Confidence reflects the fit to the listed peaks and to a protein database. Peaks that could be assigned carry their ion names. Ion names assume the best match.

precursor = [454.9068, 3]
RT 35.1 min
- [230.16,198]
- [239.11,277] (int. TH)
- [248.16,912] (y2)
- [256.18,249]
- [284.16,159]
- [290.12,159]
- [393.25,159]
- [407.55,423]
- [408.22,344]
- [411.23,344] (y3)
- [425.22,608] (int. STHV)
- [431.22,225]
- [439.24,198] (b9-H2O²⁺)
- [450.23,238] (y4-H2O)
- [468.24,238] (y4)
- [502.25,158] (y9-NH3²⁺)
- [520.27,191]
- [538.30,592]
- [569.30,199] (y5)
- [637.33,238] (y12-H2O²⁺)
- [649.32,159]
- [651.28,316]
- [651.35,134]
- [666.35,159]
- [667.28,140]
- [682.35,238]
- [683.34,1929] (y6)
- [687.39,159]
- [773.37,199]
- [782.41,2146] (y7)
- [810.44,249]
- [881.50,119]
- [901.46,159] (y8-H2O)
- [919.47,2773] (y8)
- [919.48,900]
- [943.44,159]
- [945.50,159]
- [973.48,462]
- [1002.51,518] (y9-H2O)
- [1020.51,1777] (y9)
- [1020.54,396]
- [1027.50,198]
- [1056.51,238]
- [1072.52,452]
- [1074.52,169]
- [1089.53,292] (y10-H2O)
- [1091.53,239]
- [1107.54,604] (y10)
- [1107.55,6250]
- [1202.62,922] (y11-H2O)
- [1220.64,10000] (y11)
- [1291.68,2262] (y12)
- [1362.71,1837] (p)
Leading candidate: AAISTHVNTGYTK [99%]
Elemental formula: C59H95N17O20; Mass error: +3.4 ppm; Order not shown by the fragments: T12-K13

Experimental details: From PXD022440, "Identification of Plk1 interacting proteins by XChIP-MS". Source species: Xenopus laevis. The sample: material: chromatin immunoprecipitate from sperm nuclei replicated in egg extract; extract: formaldehyde cross-linked chromatin immunoprecipitation, in-gel tryptic digest. Digestion: trypsin. The mass spectrometer was TripleTOF 4600.